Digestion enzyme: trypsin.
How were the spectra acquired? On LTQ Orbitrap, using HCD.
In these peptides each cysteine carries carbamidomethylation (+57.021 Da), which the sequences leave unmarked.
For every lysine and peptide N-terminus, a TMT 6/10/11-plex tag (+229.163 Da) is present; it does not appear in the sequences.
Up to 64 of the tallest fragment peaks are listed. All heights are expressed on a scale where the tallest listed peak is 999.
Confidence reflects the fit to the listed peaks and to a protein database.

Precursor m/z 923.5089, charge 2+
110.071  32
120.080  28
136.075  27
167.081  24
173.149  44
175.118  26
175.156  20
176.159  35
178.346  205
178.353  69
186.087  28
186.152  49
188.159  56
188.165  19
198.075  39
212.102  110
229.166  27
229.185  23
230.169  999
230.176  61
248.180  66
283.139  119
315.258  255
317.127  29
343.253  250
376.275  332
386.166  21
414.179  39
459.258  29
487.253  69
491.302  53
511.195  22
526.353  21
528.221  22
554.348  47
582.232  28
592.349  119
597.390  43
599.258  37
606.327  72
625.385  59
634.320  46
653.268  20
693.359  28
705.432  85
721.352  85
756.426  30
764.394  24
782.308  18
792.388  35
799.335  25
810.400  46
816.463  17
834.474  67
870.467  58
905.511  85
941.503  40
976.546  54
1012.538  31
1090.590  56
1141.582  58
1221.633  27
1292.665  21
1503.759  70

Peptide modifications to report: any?
No, there is none to report.

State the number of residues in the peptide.
The peptide is 13 residues long.

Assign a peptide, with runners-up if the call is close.
LPNAMNAAEITDK, probability 99%

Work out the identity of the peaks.
376.275 -> y1 | 491.302 -> y2 | 592.349 -> y3 | 705.432 -> y4 | 834.474 -> y5 | 905.511 -> y6 | 976.546 -> y7 | 1090.590 -> y8 | 1221.633 -> y9 | 1292.665 -> y10 | 1503.759 -> y12 | 343.253 -> b1 | 554.348 -> b3 | 625.385 -> b4 | 756.426 -> b5 | 870.467 -> b6 | 941.503 -> b7 | 1012.538 -> b8 | 1141.582 -> b9 | 816.463 -> y5-H2O | 315.258 -> a1 | 526.353 -> a3 | 597.390 -> a4 | 283.139 -> int(PNA) | 317.127 -> int(NAM) | 386.166 -> int(NAAE) | 414.179 -> int(PNAM) | 528.221 -> int(PNAMN) | 599.258 -> int(PNAMNA) | 230.169 -> cleaved tag

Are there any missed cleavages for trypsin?
There are none.

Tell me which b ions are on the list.
b1, b3, b4, b5, b6, b7, b8 and b9.

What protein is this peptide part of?
ADP-ribosylation factor 1 (ARF1, P84077, Homo sapiens), residues 130 to 142 (shared; other genes: 2).

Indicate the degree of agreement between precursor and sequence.
The m/z calculates to 923.5109, so the error is -2.1 ppm.